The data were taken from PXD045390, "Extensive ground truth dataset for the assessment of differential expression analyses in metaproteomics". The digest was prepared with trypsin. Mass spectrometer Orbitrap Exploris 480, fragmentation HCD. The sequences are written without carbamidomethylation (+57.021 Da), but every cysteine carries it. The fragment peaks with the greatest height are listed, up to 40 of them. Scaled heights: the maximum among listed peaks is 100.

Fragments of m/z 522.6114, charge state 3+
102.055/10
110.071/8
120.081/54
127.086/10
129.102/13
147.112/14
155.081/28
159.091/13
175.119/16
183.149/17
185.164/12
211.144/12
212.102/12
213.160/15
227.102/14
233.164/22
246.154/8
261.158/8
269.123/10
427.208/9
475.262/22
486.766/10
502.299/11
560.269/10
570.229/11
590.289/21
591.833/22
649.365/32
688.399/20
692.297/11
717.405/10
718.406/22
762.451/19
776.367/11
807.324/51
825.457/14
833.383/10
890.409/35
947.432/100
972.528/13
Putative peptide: FIDTTPELFQQVK
Confidence in the match: 90%
Next best: none found
Molecular formula: C73H112N16O22
Calculated monoisotopic mass: 1564.8137 Da
Intensity explained: 25%
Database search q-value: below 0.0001
What each peak is:
102.055,imm(E)
120.081,imm(F)
129.102,y1-H2O
147.112,y1
233.164,a2
261.158,b2
502.299,y4
560.269,b5-H2O
649.365,y5
762.451,y6
Looks chimeric with: DRFGSEDVPIFHSLEIAR (4+), giving y1 175.119, y2 246.154, y6 688.399, b6 692.297, b7 807.324, y7 825.457, y8 972.528